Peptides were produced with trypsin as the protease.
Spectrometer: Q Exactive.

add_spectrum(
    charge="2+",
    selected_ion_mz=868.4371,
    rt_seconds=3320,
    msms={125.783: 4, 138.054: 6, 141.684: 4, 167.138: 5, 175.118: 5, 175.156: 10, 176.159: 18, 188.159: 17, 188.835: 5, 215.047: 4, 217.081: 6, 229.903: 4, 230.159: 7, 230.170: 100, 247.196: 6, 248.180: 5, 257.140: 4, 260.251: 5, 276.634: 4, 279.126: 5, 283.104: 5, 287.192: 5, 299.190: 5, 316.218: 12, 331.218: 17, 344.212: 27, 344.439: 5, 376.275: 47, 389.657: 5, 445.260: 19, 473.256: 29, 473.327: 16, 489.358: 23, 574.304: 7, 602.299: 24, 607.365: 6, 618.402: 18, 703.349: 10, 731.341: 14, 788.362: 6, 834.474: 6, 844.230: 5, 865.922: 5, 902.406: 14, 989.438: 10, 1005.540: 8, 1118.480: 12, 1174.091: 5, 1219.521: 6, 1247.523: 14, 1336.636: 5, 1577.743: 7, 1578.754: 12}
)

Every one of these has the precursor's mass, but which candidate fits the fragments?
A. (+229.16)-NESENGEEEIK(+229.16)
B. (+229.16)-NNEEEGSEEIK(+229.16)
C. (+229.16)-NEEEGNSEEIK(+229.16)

C, sequence (+229.16)-NEEEGNSEEIK(+229.16).

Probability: 0.99
Ions assigned:
376.275: y1
489.358: y2
618.402: y3
834.474: y5
1005.540: y7
344.212: b1
473.256: b2
602.299: b3
731.341: b4
788.362: b5
902.406: b6
989.438: b7
1118.480: b8
1247.523: b9
316.218: a1
445.260: a2
574.304: a3
703.349: a4
1219.521: a9
217.081: int SE
230.170: whole tag